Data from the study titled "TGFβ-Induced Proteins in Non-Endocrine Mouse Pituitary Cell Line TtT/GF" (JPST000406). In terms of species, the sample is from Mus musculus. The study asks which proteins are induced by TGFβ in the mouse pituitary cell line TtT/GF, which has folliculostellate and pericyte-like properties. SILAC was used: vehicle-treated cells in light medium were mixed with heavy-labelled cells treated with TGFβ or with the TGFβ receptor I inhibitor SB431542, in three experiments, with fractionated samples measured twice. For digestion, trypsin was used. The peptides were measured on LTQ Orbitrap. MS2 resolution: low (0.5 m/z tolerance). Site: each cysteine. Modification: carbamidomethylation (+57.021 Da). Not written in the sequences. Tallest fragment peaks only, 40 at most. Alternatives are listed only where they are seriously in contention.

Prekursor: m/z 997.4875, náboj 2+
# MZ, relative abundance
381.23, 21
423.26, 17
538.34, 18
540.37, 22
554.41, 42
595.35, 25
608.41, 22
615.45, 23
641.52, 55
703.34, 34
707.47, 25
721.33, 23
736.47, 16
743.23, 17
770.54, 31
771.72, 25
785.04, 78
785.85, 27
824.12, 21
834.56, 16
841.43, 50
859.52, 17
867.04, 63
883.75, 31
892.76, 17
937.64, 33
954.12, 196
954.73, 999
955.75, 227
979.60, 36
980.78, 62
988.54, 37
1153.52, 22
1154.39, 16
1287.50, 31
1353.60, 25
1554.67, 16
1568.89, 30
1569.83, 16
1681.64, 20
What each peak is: 554.41 y(4) | 641.52 y(5) +S | 770.54 y(6) +E | 841.43 y(7) +A | 1287.50 y(11) | 1568.89 y(14) +PAI | 785.04 y(14)++ | 707.47 b(6) | 1153.52 b(10) | 1353.60 b(12) +AE | 423.26 y(3)-H2O | 1154.39 b(10) isotope | 1569.83 y(14) isotope
Candidates:
1. DFYPAIADLFAESLQCK(+6.02) 0.99
PTMs: a heavy SILAC label on K17
Mass error: +0.3 ppm
Share of listed intensity explained: 17%
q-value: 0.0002
Protein: Endoplasmic reticulum protein SC65 (P3h4, Q8K2B0)
Organism: Mus musculus
Residues the ladder does not order: D1-Y3, P4-I6, A7-F10, L14-K17